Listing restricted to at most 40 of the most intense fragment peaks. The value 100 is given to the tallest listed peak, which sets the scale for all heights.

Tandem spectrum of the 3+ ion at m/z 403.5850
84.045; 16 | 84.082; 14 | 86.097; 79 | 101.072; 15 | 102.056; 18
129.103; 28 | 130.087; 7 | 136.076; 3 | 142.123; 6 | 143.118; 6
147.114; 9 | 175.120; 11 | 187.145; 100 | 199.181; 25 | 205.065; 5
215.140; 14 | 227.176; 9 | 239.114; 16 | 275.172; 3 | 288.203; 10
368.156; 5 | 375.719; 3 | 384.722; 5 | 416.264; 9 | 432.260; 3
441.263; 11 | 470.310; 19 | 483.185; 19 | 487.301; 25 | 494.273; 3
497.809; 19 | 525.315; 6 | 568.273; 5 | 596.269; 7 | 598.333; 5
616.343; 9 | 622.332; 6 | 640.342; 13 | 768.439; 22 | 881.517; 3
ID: TIIIKDHLQK
ID confidence: 99%
Modified residues: none | Molecular formula: C55H97N15O15 | Calculated monoisotopic mass: 1207.7289 Da | Precursor error: +3.6 ppm | Explained intensity: 70% | Cleavages seen: 7 of 9 | Source protein: Transcriptional adapter 2-beta (TADA2B, Q86TJ2) | Order taken from the database: T1-I2, H7-L8
Fragment matches: 147.114 y1 | 275.172 y2 | 525.315 y4 | 640.342 y5 | 768.439 y6 | 384.722 y6^2 | 881.517 y7 | 441.263 y7^2 | 497.809 y8^2 | 215.140 b2 | 129.103 y1-H2O | 130.087 y1-NH3 | 622.332 y5-H2O | 375.719 y6-H2O^2 | 432.260 y7-H2O^2 | 187.145 a2 | 199.181 int II-CO | 227.176 int II | 494.273 int IKDH | 84.045 immonium Q-NH3 | 84.082 immonium K-NH3 | 86.097 immonium L/I | 101.072 immonium Q

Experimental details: Taxon: Homo sapiens. Sample details: treatment: SP1 motif DNA; method: label-free; reduction/alkylation: TCEP and MMTS. Cleaved with trypsin. Fragmentation by HCD.